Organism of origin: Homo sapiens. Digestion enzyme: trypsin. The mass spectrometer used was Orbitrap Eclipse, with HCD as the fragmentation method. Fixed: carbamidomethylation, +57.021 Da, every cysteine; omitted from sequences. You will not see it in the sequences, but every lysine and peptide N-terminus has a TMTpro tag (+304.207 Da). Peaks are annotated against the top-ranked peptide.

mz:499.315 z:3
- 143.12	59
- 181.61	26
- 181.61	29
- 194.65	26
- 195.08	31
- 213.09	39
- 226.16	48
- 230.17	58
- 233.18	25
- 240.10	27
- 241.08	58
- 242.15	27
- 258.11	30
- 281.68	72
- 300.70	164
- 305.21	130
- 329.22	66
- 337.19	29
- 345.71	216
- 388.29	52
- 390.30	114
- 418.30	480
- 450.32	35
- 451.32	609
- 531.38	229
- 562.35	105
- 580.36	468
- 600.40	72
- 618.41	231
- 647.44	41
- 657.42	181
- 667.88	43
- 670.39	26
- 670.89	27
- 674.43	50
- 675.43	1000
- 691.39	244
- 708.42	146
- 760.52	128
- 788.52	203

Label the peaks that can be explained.
451.32  y1 +K
226.16  y1++
580.36  y2 +E
708.42  y3 +Q
418.30  b1 +L
531.38  b2 +L
618.41  b3 +S
675.43  b4 +G
788.52  b5 +L
562.35  y2-H2O
281.68  y2-H2O++
691.39  y3-NH3
345.71  y3-H2O++
600.40  b3-H2O
657.42  b4-H2O
390.30  a1
647.44  a4
760.52  a5
240.10  internal QE-H2O
242.15  internal LQ
258.11  internal QE
305.21  whole tag

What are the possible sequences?
LLSGLQEK
Estimated confidence: very strong

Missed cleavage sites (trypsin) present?
The peptide contains none.

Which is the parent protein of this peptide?
Symplekin (SYMPK, Q92797), residues 649 to 656.